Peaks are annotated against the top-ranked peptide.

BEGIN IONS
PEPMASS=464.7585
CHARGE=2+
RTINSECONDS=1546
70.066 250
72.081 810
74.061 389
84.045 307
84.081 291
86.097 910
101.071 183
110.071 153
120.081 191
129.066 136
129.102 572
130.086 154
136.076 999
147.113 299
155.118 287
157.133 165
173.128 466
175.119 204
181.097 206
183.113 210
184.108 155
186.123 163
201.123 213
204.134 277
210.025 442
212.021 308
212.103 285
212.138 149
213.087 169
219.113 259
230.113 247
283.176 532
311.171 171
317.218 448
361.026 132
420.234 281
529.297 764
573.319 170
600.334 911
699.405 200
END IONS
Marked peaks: 70.066 immonium P, 72.081 immonium V, 74.061 immonium T, 84.081 immonium K-17, 86.097 immonium L/I, 101.071 a(2), 129.066 b(2), 129.102 y(1)-18, 130.086 y(1)-17, 147.113 y(1), 173.128 int(TV-28), 183.113 int(TV-18), 186.123 y(2)-18, 201.123 int(TV), 204.134 y(2), 212.103 b(3)-18, 213.087 int(PD), 230.113 b(3), 311.171 b(4)-18, 317.218 y(3), 420.234 y(9)-18(2+), 529.297 y(5), 600.334 y(6), 699.405 y(7)
Peptide: AGTVAPDLGK
Estimated confidence: 0.99
PTMs: none
Molecular formula: C40H69N11O14
Explained intensity: 65%
Bonds covered: 7 of 9
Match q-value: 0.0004
Observed mass: 927.502 Da

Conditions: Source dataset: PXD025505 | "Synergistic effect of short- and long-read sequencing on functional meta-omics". Experimental condition: organism: human gut metagenome; material: feces; clinical group: healthy; extract: protein fraction from sequential DNA/RNA/protein extraction, in-gel tryptic digest. Cleavage enzyme: trypsin. Instrument for these spectra: Q Exactive HF.